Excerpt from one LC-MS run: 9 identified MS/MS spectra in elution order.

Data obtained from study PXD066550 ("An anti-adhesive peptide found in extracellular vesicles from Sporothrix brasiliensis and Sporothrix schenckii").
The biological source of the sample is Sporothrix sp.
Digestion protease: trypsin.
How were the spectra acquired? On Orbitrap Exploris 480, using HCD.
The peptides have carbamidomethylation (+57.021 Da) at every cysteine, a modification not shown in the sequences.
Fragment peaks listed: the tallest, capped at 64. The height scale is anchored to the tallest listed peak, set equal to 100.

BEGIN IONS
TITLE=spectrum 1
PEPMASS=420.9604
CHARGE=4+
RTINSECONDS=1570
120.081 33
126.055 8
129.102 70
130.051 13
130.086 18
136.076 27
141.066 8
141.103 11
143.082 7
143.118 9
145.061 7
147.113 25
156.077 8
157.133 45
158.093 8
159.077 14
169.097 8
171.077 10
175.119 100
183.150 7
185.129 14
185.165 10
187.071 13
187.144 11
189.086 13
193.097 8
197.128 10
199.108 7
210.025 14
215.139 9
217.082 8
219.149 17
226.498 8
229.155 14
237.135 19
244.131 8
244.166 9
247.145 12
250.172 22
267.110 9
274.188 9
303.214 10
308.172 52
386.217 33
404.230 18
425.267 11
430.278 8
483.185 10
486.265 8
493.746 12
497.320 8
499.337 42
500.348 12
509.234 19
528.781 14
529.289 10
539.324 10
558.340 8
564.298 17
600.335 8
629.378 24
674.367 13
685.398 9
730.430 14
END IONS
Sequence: SEEHLVGEDGEPVKR
Assignment confidence: high
Monoisotopic mass: 1679.8115 Da
Backbone bonds with an ion: 7 of 14
Protein match: Diphosphomevalonate decarboxylase (MVD1, A0ABP0D852)
Protein positions: 380-394
Order not fixed by the main ion series: S1-E2, E3-H4, L5-V6, G7-D9, G10-E11, P12-V13
Fragment assignments: y(1) at 175.119 | y(4) at 499.337 | y(4)++ at 250.172 | int(EEHL) at 509.234 | a(2) at 189.086 | y(9)++ at 493.746 | y(2) at 303.214 | b(4) at 483.185 | y(6) at 685.398 | y(1)-NH3 at 158.093 | b(2) at 217.082

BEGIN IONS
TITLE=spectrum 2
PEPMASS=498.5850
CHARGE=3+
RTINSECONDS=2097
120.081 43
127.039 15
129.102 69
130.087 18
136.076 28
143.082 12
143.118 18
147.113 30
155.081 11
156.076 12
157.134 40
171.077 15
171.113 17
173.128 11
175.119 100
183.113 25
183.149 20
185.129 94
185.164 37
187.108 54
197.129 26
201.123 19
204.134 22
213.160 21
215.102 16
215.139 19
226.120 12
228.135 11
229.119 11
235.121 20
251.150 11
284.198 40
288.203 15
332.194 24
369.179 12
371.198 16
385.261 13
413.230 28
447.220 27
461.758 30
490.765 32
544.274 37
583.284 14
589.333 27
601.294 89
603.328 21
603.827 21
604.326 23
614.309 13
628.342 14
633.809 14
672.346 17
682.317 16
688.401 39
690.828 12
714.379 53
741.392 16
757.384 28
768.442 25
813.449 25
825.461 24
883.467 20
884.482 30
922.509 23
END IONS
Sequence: LNDDNPHVEATLR
Assignment confidence: high
Monoisotopic mass: 1492.7270 Da
Backbone bonds with an ion: 8 of 12
Protein match: Phospholipid-transporting ATPase (DRS2, A0ABP0DQD1)
Protein positions: 821-833
Order not fixed by the main ion series: D3-N5, E9-T11
Fragment assignments: y(1) at 175.119 | y(6) at 688.401 | y(8)++ at 461.758 | y(7)++ at 413.230 | y(5) at 589.333 | y(7) at 825.461 | y(8) at 922.509 | y(12)-NH3++ at 682.317 | y(2) at 288.203 | y(11)++ at 633.809 | y(12)++ at 690.828 | b(2) at 228.135

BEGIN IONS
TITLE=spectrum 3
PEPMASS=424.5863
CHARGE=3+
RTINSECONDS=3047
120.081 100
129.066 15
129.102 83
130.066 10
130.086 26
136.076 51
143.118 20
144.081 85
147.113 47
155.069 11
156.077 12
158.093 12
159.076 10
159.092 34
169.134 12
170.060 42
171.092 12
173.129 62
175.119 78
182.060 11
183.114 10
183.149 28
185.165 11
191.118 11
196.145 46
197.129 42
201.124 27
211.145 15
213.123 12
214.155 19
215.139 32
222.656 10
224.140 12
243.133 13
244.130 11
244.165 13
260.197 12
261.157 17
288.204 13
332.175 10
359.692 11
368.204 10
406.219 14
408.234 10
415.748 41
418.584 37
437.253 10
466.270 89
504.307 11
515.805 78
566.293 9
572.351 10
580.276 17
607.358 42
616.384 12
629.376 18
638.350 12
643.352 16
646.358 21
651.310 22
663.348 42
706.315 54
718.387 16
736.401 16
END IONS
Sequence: QIVTGLSELRR
Assignment confidence: high
Monoisotopic mass: 1270.7357 Da
Backbone bonds with an ion: 6 of 10
Protein match: 3-ketoacyl-CoA thiolase (SEUCBS140593_008195, A0ABP0CJH0)
Protein positions: 379-389
Order not fixed by the main ion series: G5-E8, L9-R10
Fragment assignments: y(8)++ at 466.270 | y(1) at 175.119 | y(9)++ at 515.805 | y(7)++ at 415.748 | parent-H2O+++ at 418.584 | a(2) at 214.155 | y(5)-NH3 at 643.352 | y(1)-NH3 at 158.093 | b(2)-H2O at 224.140 | y(3)++ at 222.656 | y(10)++ at 572.351

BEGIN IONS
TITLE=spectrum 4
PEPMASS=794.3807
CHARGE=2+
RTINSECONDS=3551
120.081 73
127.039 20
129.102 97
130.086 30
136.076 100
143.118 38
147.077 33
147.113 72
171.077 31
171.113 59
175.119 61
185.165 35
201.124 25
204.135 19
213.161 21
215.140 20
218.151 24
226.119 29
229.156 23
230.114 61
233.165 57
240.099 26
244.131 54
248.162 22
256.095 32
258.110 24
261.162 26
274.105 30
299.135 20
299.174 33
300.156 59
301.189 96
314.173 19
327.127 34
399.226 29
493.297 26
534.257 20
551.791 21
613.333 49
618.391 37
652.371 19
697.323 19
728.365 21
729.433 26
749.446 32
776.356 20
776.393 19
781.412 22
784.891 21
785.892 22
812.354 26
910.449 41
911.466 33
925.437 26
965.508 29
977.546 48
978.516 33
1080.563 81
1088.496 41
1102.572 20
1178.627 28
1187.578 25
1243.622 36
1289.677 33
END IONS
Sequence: EGSAYGIEEYQITK
Assignment confidence: high
Monoisotopic mass: 1586.7464 Da
Backbone bonds with an ion: 8 of 13
Protein match: Succinate-semialdehyde dehydrogenase (UGA2, A0ABP0E1P3)
Protein positions: 469-482
Order not fixed by the main ion series: E1-S3, G6-I7, Y10-I12
Fragment assignments: imm(Y) at 136.076 | y(1)-H2O at 129.102 | y(9) at 1080.563 | y(1) at 147.113 | y(7) at 910.449 | y(10) at 1243.622 | b(4)-H2O at 327.127 | b(3)-H2O at 256.095 | b(3) at 274.105 | y(1)-NH3 at 130.086 | y(6) at 781.412 | y(2) at 248.162 | y(5) at 652.371
Probably mixed in: VAEVVYIDYGNSEK, charge 2, m/z 793.39; its peaks: b(2) at 171.113 | b(3) at 300.156 | b(4) at 399.226 | y(5) at 534.257 | y(6) at 697.323 | y(8) at 925.437 | y(9) at 1088.496

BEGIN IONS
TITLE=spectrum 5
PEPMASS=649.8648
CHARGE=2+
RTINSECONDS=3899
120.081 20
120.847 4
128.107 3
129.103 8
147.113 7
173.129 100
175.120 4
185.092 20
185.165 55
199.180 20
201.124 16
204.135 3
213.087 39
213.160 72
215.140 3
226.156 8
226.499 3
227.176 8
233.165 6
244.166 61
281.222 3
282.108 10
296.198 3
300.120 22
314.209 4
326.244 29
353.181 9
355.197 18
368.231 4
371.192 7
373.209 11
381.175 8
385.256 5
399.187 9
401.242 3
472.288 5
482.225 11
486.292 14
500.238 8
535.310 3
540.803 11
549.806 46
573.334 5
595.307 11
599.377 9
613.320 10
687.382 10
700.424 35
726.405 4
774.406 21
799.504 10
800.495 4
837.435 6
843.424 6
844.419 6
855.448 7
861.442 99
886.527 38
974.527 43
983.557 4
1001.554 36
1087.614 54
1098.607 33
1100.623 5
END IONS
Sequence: SLPDSVTIIEPK
Assignment confidence: high
Monoisotopic mass: 1297.7129 Da
Backbone bonds with an ion: 10 of 11
Order not fixed by the main ion series: S1-L2
Fragment assignments: a(2) at 173.129 | y(2) at 244.166 | y(10)++ at 549.806 | int(PD) at 213.087 | y(8) at 886.527 | y(9) at 1001.554 | y(6) at 700.424 | y(10) at 1098.607 | int(PDS) at 300.120 | int(PD-CO) at 185.092 | int(II-CO) at 199.180 | y(3)-H2O at 355.197 | b(2) at 201.124 | y(4) at 486.292 | b(5)-H2O at 482.225 | y(10)-H2O++ at 540.803 | y(3) at 373.209 | int(PDSVTI) at 613.320 | int(PDS-H2O) at 282.108 | y(5) at 599.377 | int(PDSV) at 399.187 | int(II) at 227.176 | y(2)-H2O at 226.156 | y(1)-H2O at 129.103 | b(5) at 500.238 | y(1) at 147.113 | int(VTI) at 314.209 | int(VTI-H2O) at 296.198 | int(TI) at 215.140 | int(SVTI) at 401.242

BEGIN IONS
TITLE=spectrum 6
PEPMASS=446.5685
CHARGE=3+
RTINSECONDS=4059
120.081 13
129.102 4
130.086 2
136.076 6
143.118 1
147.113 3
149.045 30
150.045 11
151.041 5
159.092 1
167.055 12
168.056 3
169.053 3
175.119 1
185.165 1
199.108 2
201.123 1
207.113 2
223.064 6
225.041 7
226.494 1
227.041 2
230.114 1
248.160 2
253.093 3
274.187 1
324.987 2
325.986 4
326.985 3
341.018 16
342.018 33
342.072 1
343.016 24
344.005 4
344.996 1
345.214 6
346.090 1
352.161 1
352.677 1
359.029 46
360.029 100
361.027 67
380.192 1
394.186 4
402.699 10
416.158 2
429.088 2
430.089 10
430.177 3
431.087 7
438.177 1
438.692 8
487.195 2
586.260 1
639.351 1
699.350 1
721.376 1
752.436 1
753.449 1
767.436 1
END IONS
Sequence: AYDHVIFFPTK
Assignment confidence: fairly high
Monoisotopic mass: 1336.6816 Da
Backbone bonds with an ion: 6 of 10
Order not fixed by the main ion series: A1-H4
Fragment assignments: imm(F) at 120.081 | imm(Y) at 136.076 | y(3) at 345.214 | y(1)-H2O at 129.102 | y(1) at 147.113 | a(2) at 207.113 | b(4) at 487.195 | y(1)-NH3 at 130.086 | y(2) at 248.160 | y(5) at 639.351 | y(6) at 752.436 | b(6) at 699.350 | b(5) at 586.260

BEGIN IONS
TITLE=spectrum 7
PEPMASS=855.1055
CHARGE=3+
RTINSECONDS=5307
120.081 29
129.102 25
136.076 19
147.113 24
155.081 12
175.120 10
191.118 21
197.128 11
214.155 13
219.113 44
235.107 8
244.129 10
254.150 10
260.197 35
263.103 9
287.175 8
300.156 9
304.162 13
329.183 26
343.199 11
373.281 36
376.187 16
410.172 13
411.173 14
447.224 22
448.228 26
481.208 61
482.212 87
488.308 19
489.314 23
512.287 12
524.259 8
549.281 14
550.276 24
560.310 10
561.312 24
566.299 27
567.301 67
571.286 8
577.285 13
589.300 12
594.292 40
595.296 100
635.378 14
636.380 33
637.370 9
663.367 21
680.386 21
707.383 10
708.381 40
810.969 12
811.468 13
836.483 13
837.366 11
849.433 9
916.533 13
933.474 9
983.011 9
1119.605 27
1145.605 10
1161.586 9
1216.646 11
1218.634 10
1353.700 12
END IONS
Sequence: QLEEVVFDHLHATAFQQQPLGR
Assignment confidence: fairly high
Monoisotopic mass: 2562.2979 Da
Backbone bonds with an ion: 7 of 21
Protein match: mitochondrial processing peptidase (MAS1, A0ABP0APL4)
Protein positions: 172-193
Order not fixed by the main ion series: Q1-L2, E3-V5, V6-L10, T13-Q16, Q17-G21
Fragment assignments: imm(F) at 120.081 | a(2) at 214.155 | y(12) at 1353.700 | y(11) at 1216.646 | a(3) at 343.199 | y(10) at 1145.605 | y(1) at 175.120 | parent-NH3+++ at 849.433 | b(16)++ at 933.474 | y(20)++ at 1161.586 | y(17)++ at 983.011

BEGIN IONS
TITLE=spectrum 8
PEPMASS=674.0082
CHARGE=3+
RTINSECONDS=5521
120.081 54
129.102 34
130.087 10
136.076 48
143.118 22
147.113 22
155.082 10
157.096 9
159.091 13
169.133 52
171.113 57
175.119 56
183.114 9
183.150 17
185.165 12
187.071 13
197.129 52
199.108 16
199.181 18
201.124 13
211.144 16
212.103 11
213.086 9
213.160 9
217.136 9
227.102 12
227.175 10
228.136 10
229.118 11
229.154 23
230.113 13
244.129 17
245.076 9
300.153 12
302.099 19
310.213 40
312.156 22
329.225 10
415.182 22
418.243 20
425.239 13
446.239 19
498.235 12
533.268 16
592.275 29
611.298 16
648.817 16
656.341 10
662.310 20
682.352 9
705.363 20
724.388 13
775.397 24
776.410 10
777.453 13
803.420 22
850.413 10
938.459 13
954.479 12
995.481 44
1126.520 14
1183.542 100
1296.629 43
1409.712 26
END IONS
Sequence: LGEDPVLIGMGYLEDKDR
Assignment confidence: high
Monoisotopic mass: 2018.9983 Da
Backbone bonds with an ion: 14 of 17
Order not fixed by the main ion series: L1-G2, P5-V6, K16-D17
Fragment assignments: y(10) at 1183.542 | b(2) at 171.113 | y(1) at 175.119 | int(PV-CO) at 169.133 | int(PV) at 197.129 | imm(Y) at 136.076 | y(8) at 995.481 | y(11) at 1296.629 | int(PVL) at 310.213 | y(10)++ at 592.275 | y(12) at 1409.712 | y(6) at 775.397 | b(4) at 415.182 | a(2) at 143.118 | int(DPV) at 312.156 | y(14)++ at 803.420 | y(5) at 662.310 | y(12)++ at 705.363 | y(3) at 418.243 | int(GED) at 302.099 | int(LI-CO) at 199.181 | int(DK) at 244.129 | y(4) at 533.268 | y(11)++ at 648.817 | b(6) at 611.298 | y(9) at 1126.520 | int(DPVL) at 425.239 | y(7) at 938.459 | int(GE) at 187.071 | b(7) at 724.388 | b(3) at 300.153 | int(VL-CO) at 185.165 | int(LI) at 227.175 | int(DP) at 213.086 | int(ED) at 245.076 | int(VL) at 213.160

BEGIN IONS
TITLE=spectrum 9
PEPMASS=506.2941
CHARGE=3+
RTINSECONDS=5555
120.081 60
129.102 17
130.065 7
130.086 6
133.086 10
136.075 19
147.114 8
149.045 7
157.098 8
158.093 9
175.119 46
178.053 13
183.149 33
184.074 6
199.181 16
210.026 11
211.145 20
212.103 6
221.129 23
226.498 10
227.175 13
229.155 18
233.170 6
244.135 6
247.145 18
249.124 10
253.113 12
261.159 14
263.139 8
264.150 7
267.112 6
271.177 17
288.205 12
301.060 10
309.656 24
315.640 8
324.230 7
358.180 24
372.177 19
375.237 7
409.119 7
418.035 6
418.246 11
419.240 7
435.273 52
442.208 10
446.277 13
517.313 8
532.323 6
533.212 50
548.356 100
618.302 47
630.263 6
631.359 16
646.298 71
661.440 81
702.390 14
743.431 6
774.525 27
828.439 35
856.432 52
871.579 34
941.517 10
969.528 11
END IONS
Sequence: SRECLPLIIFLR
Assignment confidence: high
Monoisotopic mass: 1515.8596 Da
Backbone bonds with an ion: 8 of 11
Order not fixed by the main ion series: S1-C4
Fragment assignments: y(4) at 548.356 | y(5) at 661.440 | b(5) at 646.298 | imm(F) at 120.081 | y(3) at 435.273 | b(7) at 856.432 | b(4) at 533.212 | a(5) at 618.302 | y(1) at 175.119 | a(7) at 828.439 | y(7) at 871.579 | int(LP-CO) at 183.149 | y(6) at 774.525 | int(LP) at 211.145 | b(6)++ at 372.177 | y(2)-NH3 at 271.177 | int(LI-CO) at 199.181 | int(IF) at 261.159 | int(LI) at 227.175 | y(2) at 288.205 | y(3)-NH3 at 418.246 | b(8) at 969.528 | y(1)-NH3 at 158.093 | int(LPL) at 324.230 | b(4)++ at 267.112